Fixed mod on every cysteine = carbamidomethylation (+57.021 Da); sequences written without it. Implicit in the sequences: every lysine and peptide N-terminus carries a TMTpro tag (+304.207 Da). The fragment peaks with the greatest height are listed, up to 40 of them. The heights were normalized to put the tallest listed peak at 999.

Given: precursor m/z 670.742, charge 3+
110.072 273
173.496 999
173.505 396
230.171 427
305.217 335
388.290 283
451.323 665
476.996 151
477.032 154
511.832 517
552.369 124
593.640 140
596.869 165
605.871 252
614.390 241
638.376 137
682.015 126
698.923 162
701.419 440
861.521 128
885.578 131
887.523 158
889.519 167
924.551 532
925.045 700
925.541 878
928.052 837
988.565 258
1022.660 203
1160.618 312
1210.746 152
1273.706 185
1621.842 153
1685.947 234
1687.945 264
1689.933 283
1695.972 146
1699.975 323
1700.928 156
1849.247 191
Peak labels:
y1 451.32
y2 614.39
y3 701.42
y5 887.52
y6 988.57
y8 1160.62
y9 1273.71
b4 1022.66
b4^2 511.83
b6 1210.75
b6^2 605.87
b8^2 698.92
b6-H2O^2 596.87
whole tag 305.22
Likeliest peptide: KIGDTSVSYK (secure, 99%)
Modifications: only the fixed ones | Calculated mass: 2009.1979 Da | Bonds covered: 8 of 9 | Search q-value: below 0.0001 | Source protein: Lamin-B1 (Lmnb1, P14733) | Protein's organism: Mus musculus

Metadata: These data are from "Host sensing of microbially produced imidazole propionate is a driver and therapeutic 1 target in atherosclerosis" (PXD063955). Sample species: Mus musculus. Digestion protease: trypsin. The fragmentation method was HCD, and the measurements were made on Orbitrap Fusion.